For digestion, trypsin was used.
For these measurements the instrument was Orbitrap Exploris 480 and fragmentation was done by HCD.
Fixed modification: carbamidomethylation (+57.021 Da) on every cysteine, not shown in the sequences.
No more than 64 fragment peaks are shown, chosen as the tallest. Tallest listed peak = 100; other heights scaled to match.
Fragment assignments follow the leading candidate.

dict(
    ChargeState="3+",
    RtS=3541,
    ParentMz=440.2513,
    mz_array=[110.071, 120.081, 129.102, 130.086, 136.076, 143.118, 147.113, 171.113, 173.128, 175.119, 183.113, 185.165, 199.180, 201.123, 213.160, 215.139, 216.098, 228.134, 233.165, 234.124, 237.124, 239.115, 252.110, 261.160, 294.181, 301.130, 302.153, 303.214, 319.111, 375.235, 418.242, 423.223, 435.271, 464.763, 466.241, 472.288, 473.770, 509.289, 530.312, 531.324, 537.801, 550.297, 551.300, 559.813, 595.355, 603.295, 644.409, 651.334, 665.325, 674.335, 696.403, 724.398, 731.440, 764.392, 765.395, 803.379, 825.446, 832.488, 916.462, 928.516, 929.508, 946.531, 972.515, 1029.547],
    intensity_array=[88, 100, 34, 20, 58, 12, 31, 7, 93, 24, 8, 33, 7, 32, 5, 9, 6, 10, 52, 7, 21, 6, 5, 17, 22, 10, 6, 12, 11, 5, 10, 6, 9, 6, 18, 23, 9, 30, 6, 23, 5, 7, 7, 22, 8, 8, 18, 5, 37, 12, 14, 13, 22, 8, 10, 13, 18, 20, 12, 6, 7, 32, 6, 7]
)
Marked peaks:
- 147.113: y1 +K
- 294.181: y2 +F
- 423.223: y3 +E
- 651.334: y5 +ID
- 509.289: y8^2+ +PLR
- 559.813: y9^2+ +T
- 201.123: b2 +SL
- 129.102: y1-H2O
- 130.086: y1-NH3
- 551.300: y9-NH3^2+
- 183.113: b2-H2O
- 173.128: a2
- 595.355: internal PLRID
- 724.398: internal PLRIDE
- 120.081: Imm-F
Sequences that fit:
1. SLTPLRIDEFK: 0.99
Mods: none
Chemical formula: C60H99N15O18
Calculated mass: 1317.7293 Da
Error: +2.1 ppm